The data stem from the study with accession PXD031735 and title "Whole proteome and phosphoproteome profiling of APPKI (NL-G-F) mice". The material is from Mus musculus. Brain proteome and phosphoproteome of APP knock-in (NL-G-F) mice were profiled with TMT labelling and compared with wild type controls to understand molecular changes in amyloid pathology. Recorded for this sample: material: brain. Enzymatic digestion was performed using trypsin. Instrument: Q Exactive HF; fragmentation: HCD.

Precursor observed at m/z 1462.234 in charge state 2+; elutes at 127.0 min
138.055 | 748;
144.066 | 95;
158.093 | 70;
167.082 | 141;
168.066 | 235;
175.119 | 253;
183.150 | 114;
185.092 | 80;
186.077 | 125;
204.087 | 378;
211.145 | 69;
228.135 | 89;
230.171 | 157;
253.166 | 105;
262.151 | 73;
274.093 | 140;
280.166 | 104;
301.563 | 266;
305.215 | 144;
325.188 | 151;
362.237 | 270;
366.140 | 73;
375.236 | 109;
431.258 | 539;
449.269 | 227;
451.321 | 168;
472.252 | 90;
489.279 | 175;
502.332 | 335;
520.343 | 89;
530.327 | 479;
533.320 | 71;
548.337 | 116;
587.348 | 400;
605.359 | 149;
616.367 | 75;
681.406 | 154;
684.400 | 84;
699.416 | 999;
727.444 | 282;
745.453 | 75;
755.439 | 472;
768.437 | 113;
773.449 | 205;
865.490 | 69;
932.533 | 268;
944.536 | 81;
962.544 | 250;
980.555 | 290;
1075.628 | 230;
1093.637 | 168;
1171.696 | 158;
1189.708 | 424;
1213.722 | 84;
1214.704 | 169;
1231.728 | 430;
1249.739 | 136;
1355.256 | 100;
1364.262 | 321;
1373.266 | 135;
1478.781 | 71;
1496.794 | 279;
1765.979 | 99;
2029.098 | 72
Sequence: (tmtpro)-GSVGPAPS(ph)LSELDLRPPS(ph)PINLSR, likely, 70%; alternatively (tmtpro)-GSVGPAPSLS(ph)ELDLRPPS(ph)PINLSR, unlikely, 15%; alternatively (tmtpro)-GS(ph)VGPAPSLSELDLRPPS(ph)PINLSR, unlikely, 10%
The site of the modification is ambiguous.
Taxon: Mus musculus; Precursor neutral mass: 2922.453 Da
Labelled peaks (best match):
- 158.093: y(1)-NH3
- 175.119: y(1)
- 183.150: int(PI-CO)
- 211.145: int(PI)
- 228.135: int(IN)
- 262.151: y(2)
- 305.215: whole tag
- 325.188: int(PIN)
- 362.237: b(1)
- 375.236: y(3)
- 431.258: b(2)-H2O
- 449.269: b(2)
- 472.252: y(4)-NH3
- 489.279: y(4)
- 520.343: a(3)
- 530.327: b(3)-H2O
- 548.337: b(3)
- 587.348: b(4)-H2O
- 605.359: b(4)
- 681.406: y(6)-H2O
- 684.400: b(5)-H2O
- 699.416: y(6)
- 745.453: a(6)
- 755.439: b(6)-H2O
- 768.437: y(7)-H3PO4
- 773.449: b(6)
- 865.490: y(8)-H3PO4
- 962.544: y(9)-H3PO4
- 980.555: b(17)-H3PO4(2+)
- 1231.728: y(11)-H3PO4
- 1496.794: b(13)-H3PO4
- 1765.979: b(15)-H3PO4